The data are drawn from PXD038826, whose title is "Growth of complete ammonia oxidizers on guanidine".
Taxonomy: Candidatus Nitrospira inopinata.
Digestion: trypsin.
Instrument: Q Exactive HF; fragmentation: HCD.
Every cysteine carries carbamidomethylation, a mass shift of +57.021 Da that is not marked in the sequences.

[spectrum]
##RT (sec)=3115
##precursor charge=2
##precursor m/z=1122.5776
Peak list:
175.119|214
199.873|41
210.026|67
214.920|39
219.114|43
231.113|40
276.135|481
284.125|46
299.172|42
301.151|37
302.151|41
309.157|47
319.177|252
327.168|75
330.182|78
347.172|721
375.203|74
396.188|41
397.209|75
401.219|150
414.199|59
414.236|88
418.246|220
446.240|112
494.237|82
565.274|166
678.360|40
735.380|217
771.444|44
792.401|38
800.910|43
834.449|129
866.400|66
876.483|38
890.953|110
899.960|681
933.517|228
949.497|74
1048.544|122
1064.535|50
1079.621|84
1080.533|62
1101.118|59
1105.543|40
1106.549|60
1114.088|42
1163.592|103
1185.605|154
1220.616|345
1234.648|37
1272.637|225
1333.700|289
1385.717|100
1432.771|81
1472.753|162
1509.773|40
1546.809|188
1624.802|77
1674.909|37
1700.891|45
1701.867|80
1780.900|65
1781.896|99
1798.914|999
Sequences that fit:
1. AGFAVPTQSLSHDVVGIAGFDR (99%)
Modifications: none
Elemental formula: C100H154N28O31
Precursor error: +3.2 ppm
Backbone bonds with an ion: 17 of 21
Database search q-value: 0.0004
Source protein: Outer membrane protein beta-barrel domain-containing protein (NITINOP_1187, A0A0S4KX02)
Neutral mass: 2243.141 Da
Order not fixed by the main ion series: A1-F3, G19-D21
What each peak is: 175.119 is y1; 219.114 is int(FA); 276.135 is b3; 299.172 is int(GIAG); 309.157 is int(PTQ-18); 319.177 is a4; 327.168 is int(PTQ); 347.172 is b4; 375.203 is int(GFAV); 414.199 is int(PTQS); 418.246 is a5; 446.240 is b5; 494.237 is y4; 565.274 is y5; 678.360 is y6; 735.380 is y7; 792.401 is y15-17^2+; 800.910 is y15^2+; 834.449 is y8; 890.953 is y17-18^2+; 899.960 is y17^2+; 933.517 is y9; 949.497 is y18^2+; 1048.544 is y10; 1185.605 is y11; 1272.637 is y12; 1385.717 is y13; 1472.753 is y14; 1509.773 is b15; 1701.867 is y16; 1780.900 is y17-18; 1781.896 is y17-17; 1798.914 is y17